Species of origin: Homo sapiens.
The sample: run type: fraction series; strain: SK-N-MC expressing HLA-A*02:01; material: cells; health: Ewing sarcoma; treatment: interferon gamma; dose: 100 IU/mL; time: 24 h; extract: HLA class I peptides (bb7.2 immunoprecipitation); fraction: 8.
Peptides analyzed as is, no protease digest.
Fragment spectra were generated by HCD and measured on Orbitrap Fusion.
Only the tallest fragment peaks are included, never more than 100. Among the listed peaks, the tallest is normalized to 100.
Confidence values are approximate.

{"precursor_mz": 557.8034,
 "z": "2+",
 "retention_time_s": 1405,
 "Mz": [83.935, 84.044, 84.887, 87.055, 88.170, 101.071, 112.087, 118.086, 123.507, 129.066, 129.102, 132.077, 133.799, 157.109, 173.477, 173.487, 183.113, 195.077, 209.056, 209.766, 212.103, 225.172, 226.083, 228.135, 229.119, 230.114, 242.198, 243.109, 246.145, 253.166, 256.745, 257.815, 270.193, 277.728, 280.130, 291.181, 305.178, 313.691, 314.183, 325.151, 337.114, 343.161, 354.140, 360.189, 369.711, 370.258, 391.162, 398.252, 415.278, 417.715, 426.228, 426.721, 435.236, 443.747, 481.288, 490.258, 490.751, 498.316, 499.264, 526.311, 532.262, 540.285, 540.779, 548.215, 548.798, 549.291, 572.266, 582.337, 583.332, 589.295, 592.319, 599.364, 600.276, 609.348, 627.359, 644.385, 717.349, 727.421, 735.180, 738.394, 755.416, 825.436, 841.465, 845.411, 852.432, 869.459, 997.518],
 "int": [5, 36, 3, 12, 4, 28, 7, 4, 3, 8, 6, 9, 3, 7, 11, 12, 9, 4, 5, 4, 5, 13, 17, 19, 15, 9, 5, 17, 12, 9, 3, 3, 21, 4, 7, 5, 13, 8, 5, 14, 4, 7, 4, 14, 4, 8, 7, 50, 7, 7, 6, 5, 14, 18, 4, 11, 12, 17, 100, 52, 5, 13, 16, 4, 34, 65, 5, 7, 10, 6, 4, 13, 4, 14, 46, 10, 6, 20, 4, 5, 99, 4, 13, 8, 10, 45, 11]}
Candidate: RLQQTQNQV (secure, 99%)
Monoisotopic mass: 1113.5891 Da
Backbone bonds with an ion: 7 of 8
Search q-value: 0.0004
Protein: Vesicle-associated membrane protein 3 (VAMP3, Q15836)
Organism: Homo sapiens
Observed mass: 1113.592 Da
Order not fixed by the main ion series: R1-L2
Fragment annotation:
ion	m/z
y1	118.086
y2	246.145
y3	360.189
y5	589.295
y6	717.349
y7	845.411
b2	270.193
b3	398.252
b4	526.311
b5	627.359
b5^2	314.183
b6	755.416
b7	869.459
b7^2	435.236
b8	997.518
b8^2	499.264
y2-18	228.135
y2-17	229.119
y3-17	343.161
y5-17	572.266
b2-17	253.166
b5-18	609.348
b5-18^2	305.178
b6-17	738.394
b7-17	852.432
b7-18^2	426.228
b7-17^2	426.721
b8-18^2	490.258
b8-17^2	490.751
a2	242.198
a3	370.258
a4	498.316
a5	599.364
a6	727.421
a7	841.465
parent-18^2	548.798
parent-17^2	549.291
int. QT-18	212.103
int. QT	230.114
int. QN	243.109
Imm-Q-17	84.044
Imm-N	87.055
Imm-Q	101.071
Imm-R-17	112.087